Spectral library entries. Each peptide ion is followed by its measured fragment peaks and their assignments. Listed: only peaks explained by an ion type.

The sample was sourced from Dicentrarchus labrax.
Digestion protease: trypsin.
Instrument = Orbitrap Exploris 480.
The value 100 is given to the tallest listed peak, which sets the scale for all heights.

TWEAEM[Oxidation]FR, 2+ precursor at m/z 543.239
120.081 22 imm(F)
159.092 22 imm(W)
175.119 32 y1+
260.140 99 a2+
598.269 11 y4+
605.305 29 y5-CH4SO+
669.303 38 y5+
734.347 100 y6-CH4SO+
798.346 87 y6+
Posterior probability: 0.99

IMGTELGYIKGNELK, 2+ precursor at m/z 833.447
129.102 65 y1-H2O+
130.086 26 y1-NH3+
136.076 53 imm(Y)
147.113 55 y1+
159.076 10 int. GT
217.137 85 a2+
231.097 9 int. TE
245.131 31 b2+
260.197 30 y2+
270.108 14 int. GTE-H2O
288.119 12 int. GTE
302.154 15 b3+
385.191 9 b4-H2O+
401.206 11 int. GTEL
403.201 9 b4+
419.158 13 int. MGTE
514.229 18 b5-H2O+
532.241 20 b5+
542.289 14 y5-H2O+
560.305 39 y5+
688.404 38 y6+
711.388 32 y13++
767.905 9 y14-H2O++
776.907 28 y14++
801.491 28 y7+
824.938 16 parent-NH3++
964.554 22 y8+
1004.548 10 y9-NH3+
1021.570 100 y9+
1134.654 47 y10+
1263.700 27 y11+
1404.738 10 y13-NH3+
1421.769 60 y13+
Posterior probability: 0.99

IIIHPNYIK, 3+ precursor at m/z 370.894
129.102 28 y1-H2O+
130.086 22 y1-NH3+
136.076 20 imm(Y)
147.113 31 y1+
199.180 61 a2+
227.176 10 b2+
260.198 6 y2+
317.682 8 y5++
364.234 23 int. IIH
375.166 37 int. PNY
386.210 55 y6++
442.753 10 y7++
499.293 7 y8++
537.303 12 y4+
634.356 100 y5+
771.414 18 y6+
Posterior probability: 0.99